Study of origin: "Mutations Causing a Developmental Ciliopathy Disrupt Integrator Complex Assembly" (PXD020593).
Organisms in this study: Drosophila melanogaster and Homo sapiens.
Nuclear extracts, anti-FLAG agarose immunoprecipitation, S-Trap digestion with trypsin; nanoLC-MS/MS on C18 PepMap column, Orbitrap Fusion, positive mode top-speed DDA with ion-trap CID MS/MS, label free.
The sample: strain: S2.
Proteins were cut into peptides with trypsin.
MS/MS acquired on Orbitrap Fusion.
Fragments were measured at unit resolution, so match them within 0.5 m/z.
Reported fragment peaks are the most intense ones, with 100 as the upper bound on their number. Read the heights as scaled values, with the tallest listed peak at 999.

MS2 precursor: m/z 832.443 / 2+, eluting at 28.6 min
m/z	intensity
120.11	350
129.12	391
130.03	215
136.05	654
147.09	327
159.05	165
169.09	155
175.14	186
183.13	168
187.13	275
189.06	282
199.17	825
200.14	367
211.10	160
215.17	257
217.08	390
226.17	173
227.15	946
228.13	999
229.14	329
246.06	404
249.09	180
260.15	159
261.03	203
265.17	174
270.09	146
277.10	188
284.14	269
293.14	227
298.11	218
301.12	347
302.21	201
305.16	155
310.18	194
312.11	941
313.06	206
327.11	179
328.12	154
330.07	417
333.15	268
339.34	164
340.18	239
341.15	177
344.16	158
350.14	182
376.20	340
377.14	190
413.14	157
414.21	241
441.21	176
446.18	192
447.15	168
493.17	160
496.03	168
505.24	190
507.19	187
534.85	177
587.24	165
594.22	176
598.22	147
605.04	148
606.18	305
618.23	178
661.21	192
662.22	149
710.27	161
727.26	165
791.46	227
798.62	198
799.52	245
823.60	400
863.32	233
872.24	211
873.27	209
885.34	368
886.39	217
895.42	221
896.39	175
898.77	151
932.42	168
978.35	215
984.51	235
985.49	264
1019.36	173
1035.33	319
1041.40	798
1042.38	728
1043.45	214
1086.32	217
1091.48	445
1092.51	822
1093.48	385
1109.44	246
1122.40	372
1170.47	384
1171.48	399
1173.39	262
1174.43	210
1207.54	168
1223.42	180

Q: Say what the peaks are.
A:
129.12	y1-18
147.09	y1
159.05	W immonium
199.17	a2
227.15	b2
312.11	a3
333.15	y2
340.18	b3
441.21	b4
446.18	y3
606.18	y4
823.60	precursor-18^2+
863.32	y7
978.35	y8
1035.33	y9
1122.40	y10
1223.42	y11

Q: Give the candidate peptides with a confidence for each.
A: LLLTTSGDGTVC(cam)IWK [99%]

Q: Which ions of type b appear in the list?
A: b2, b3 and b4.